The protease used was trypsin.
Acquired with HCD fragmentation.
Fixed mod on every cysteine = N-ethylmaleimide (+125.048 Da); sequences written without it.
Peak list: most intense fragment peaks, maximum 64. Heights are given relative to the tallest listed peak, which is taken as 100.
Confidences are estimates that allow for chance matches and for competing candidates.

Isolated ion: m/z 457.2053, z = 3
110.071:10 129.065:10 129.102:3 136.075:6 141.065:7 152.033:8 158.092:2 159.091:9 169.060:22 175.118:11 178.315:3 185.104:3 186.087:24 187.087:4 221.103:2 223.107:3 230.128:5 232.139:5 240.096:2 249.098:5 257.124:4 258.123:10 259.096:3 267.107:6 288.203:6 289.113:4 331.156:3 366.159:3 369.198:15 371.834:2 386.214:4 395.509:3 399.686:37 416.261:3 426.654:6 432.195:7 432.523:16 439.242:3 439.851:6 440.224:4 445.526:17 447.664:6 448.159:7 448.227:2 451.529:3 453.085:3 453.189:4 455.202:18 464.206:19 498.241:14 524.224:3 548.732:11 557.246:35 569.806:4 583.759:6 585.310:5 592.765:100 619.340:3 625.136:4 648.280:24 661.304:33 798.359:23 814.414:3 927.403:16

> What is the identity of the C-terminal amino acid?
Arginine (R)

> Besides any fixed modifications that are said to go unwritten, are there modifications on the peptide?
No, none to report.

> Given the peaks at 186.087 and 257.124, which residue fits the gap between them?
The gap equals 71.037 and corresponds to alanine (A), which has a residue mass of 71.037.

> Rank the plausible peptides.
{"GQAWEHYEHGR": 0.99}

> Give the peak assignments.
110.07 is Imm-H, 136.08 is Imm-Y, 158.09 is a2, 159.09 is Imm-W, 169.06 is b2-NH3, 175.12 is y1, 185.10 is y3++, 186.09 is b2, 230.13 is int. AW-CO, 232.14 is y2, 240.10 is b3-NH3, 249.10 is int. EH-H2O, 257.12 is b3, 258.12 is int. AW, 267.11 is int. EH, 331.16 is y5++, 369.20 is y3, 371.83 is y8+++, 395.51 is y9+++, 399.69 is y6++, 451.53 is parent-NH3+++, 453.19 is int. WEH, 455.20 is y7-H2O++, 464.21 is y7++, 498.24 is y4, 524.22 is int. AWEH, 548.73 is y8-NH3++, 557.25 is y8++, 583.76 is y9-H2O++, 592.77 is y9++, 648.28 is y10-NH3++, 661.30 is y5, 798.36 is y6, 927.40 is y7